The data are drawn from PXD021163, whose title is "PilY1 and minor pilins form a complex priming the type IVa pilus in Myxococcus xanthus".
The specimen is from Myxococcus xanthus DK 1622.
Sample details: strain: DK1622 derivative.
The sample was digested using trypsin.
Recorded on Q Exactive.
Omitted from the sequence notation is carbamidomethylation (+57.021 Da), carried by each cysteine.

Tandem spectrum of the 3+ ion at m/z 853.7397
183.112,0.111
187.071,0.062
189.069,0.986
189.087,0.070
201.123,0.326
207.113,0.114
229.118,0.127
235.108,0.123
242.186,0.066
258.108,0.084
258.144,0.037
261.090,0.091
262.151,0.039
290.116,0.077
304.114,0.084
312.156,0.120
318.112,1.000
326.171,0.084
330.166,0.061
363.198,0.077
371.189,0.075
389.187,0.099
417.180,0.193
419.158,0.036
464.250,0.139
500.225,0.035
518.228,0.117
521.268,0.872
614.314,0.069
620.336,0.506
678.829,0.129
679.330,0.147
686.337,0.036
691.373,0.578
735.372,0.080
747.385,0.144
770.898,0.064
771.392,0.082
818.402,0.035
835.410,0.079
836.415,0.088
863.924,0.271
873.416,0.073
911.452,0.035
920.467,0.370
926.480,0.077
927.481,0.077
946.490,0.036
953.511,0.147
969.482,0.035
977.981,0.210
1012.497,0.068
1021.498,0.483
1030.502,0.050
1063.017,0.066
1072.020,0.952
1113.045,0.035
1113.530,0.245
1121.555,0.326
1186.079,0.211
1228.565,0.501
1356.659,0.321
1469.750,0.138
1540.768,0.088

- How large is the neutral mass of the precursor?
  Applying (m/z − 1.00728) × 3 yields 2558.197 Da.

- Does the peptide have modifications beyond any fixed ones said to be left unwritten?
  No, none to report.

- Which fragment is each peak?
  [(183.112, "int VT-H2O"), (187.071, "int GE"), (189.069, "b2"), (189.087, "int TS"), (201.123, "int VT"), (207.113, "int YA-CO"), (229.118, "int EV"), (235.108, "int YA"), (242.186, "int LK"), (258.108, "int GEA"), (258.144, "int VGT"), (261.090, "int ME"), (262.151, "y2"), (290.116, "a3"), (304.114, "int TSD"), (312.156, "int EVT-H2O"), (318.112, "b3"), (330.166, "int EVT"), (363.198, "y3"), (389.187, "a4"), (417.180, "b4"), (464.250, "y4"), (518.228, "b5"), (521.268, "y5"), (620.336, "y6"), (678.829, "y12²⁺"), (679.330, "y12²⁺ isotope"), (691.373, "y7"), (735.372, "y13²⁺"), (770.898, "y14²⁺"), (835.410, "y15²⁺"), (863.924, "y16²⁺"), (920.467, "y17²⁺"), (953.511, "y9"), (977.981, "y18²⁺"), (1012.497, "y19-H2O²⁺"), (1021.498, "y19²⁺"), (1063.017, "y20-H2O²⁺"), (1072.020, "y20²⁺"), (1113.045, "y21-NH3²⁺"), (1113.530, "y10"), (1121.555, "y21²⁺"), (1186.079, "y22²⁺"), (1228.565, "y11"), (1356.659, "y12"), (1469.750, "y13"), (1540.768, "y14")]

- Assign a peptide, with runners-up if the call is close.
  GMEVTSDLGEALKDCVYAVGTTSR
Est. probability: 0.99
Lower-ranked matches: nothing close

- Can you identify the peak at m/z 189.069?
  The peak at m/z 189.069 is the ion b2, which here means the first 2 residues (GM), charge 1+.